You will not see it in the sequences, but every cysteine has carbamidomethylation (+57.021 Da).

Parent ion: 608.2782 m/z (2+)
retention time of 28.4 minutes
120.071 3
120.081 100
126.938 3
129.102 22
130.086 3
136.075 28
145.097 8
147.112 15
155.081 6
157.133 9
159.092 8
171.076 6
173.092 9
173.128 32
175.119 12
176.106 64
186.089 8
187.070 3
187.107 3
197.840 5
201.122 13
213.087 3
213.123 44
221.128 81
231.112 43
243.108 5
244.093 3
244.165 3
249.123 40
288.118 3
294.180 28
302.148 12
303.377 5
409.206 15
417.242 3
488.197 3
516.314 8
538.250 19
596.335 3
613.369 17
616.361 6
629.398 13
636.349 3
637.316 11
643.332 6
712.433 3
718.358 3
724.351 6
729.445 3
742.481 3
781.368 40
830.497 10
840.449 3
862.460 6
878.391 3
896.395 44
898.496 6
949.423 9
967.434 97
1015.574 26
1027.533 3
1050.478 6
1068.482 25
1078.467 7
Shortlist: {"FTADGSVEDFK": "very strong, 99%"}
Mods: none
Calculated mass: 1214.5455 Da
Precursor mass error: -3.0 ppm
Intensity explained: 63%
Observed mass: 1214.542 Da
Order taken from the database: none
Fragment annotation:
120.081 imm. F
129.102 y1-18
130.086 y1-17
145.097 internal TA-28
147.112 y1
155.081 internal TA-18
173.092 internal TA
187.070 internal AD
187.107 internal SV
221.128 a2
231.112 b2-18
244.093 internal ADG
249.123 b2
288.118 internal TAD
294.180 y2
302.148 b3-18
409.206 y3
538.250 y4
637.316 y5
724.351 y6
781.368 y7
878.391 y8-18
896.395 y8
949.423 y9-18
967.434 y9
1050.478 y10-18
1068.482 y10

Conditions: The enzyme used for digestion was trypsin. Fragmentation | HCD.